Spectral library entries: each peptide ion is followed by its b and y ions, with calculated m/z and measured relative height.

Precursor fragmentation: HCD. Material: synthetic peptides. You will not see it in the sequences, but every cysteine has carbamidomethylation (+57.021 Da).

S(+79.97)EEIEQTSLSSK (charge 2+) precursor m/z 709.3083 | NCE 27
147.113 4 y1
234.145 9 y2
297.048 11 b2
321.177 21 y3
426.091 29 b3
434.261 6 y4
496.767 3 y9²⁺
521.293 18 y5
539.175 5 b4
622.341 27 y6
750.399 34 y7
879.442 100 y8
992.526 76 y9
1121.568 17 y10
1250.611 2 y11

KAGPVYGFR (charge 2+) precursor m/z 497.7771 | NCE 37
175.119 15 y1
200.139 7 b2
257.161 3 b3
322.187 2 y2
369.700 4 y6²⁺
379.209 12 y3
542.272 28 y4
641.341 13 y5
738.393 26 y6
795.415 94 y7
866.452 100 y8

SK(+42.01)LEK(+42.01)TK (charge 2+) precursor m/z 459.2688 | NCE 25
147.113 4 y1
248.160 5 y2
258.145 48 b2
371.229 11 b3
415.753 11 y6²⁺
418.266 9 y3
500.271 2 b4
547.309 27 y4
660.393 100 y5
771.425 1 b6
830.498 1 y6

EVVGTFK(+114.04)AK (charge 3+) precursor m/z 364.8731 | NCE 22
147.113 20 y1
218.150 50 y2
229.118 22 b2
230.648 3 y3²⁺
304.182 40 y4²⁺
354.706 49 y5²⁺
383.216 49 y6²⁺
432.751 38 y7²⁺
460.288 81 y3
486.256 5 b5
607.356 100 y4
708.404 28 y5
765.425 58 y6

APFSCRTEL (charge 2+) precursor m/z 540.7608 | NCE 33
132.102 8 y1
169.097 27 b2
316.166 4 b3
456.716 2 y7²⁺
475.213 7 b8²⁺
505.242 66 y8²⁺
518.293 3 y4
678.324 17 y5
765.356 88 y6
912.424 100 y7
949.420 3 b8
1009.477 12 y8